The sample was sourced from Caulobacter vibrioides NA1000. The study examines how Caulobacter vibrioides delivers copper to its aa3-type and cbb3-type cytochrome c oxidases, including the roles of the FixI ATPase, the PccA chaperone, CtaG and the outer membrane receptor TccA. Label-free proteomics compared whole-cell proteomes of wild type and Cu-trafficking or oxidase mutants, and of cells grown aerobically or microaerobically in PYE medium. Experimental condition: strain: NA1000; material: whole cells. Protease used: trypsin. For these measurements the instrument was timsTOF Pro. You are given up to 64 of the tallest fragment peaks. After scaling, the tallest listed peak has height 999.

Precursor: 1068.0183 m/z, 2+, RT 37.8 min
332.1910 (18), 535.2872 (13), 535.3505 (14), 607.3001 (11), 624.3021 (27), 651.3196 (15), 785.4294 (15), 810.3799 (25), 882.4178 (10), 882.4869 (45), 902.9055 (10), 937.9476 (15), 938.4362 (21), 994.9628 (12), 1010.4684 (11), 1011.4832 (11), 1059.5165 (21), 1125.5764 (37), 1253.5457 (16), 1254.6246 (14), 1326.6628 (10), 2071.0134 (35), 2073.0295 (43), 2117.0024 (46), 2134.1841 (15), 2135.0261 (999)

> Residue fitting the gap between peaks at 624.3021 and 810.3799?
A gap of 186.0778 fits tryptophan (W), residue mass 186.0793.

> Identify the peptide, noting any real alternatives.
1. LFAYEWAEGGEPHIM(ox)AVAK | secure, 99%

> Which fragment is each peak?
  2135.0261 p
  882.4869 y8
  1125.5764 y11
  624.3021 b5
  810.3799 b6
  1059.5165 p-NH3++
  332.1910 b3
  1253.5457 b11
  937.9476 y17++
  785.4294 y7
  1254.6246 y12
  535.2872 y5
  994.9628 b18++
  1011.4832 y18++
  1010.4684 b8

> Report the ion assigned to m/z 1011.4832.
At m/z 1011.4832 the ion is y18++, which denotes the last 18 residues (FAYEWAEGGEPHIMAVAK), charge 2+.